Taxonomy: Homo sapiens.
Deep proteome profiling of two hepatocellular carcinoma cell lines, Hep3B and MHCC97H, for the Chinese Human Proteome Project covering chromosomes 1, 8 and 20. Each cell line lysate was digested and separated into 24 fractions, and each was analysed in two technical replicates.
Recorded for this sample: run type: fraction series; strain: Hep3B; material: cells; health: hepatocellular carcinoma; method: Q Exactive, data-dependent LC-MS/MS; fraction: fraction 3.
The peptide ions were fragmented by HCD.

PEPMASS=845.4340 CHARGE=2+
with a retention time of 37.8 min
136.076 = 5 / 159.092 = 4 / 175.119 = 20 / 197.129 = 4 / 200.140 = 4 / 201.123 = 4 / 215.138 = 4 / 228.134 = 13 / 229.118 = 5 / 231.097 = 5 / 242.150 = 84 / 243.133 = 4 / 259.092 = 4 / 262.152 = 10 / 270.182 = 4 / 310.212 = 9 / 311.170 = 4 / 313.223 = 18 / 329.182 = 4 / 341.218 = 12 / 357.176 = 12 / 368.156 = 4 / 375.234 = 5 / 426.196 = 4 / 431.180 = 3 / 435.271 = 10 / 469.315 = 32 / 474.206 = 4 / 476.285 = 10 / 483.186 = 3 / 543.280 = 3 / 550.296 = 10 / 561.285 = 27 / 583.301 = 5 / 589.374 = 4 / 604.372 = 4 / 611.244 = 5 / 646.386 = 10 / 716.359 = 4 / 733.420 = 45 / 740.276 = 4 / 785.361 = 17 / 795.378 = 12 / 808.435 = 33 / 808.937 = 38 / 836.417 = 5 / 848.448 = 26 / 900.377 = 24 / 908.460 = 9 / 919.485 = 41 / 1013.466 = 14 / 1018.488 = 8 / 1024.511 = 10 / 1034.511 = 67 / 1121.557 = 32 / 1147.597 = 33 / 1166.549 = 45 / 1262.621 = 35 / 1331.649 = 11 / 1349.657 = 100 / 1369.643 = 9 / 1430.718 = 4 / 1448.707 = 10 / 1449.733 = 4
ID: AGLVSDLDADSGLTLSR
Estimated confidence: confident, 99%
Other possibilities: nothing close
Formula: C70H120N20O28
Precursor error: -2.7 ppm
Matched intensity: 57%
Cleavages seen: 14 of 16
Taxon: Homo sapiens
Residues whose order the peaks leave open: A1-L3
Fragment assignments: 1349.657 is y13, 242.150 is b3, 1034.511 is y10, 733.420 is y7, 919.485 is y9, 1262.621 is y12, 1147.597 is y11, 848.448 is y8, 175.119 is y1, 313.223 is a4, 341.218 is b4, 1331.649 is y13-H2O, 646.386 is y6, 1448.707 is y14, 476.285 is y4, 262.152 is y2, 229.118 is int DL, 375.234 is y3, 1430.718 is y14-H2O, 716.359 is y14-NH3++, 197.129 is int LT-H2O, 589.374 is y5, 215.138 is int LT, 201.123 is int LS, 270.182 is int GLV, 431.180 is int SDLD, 543.280 is b6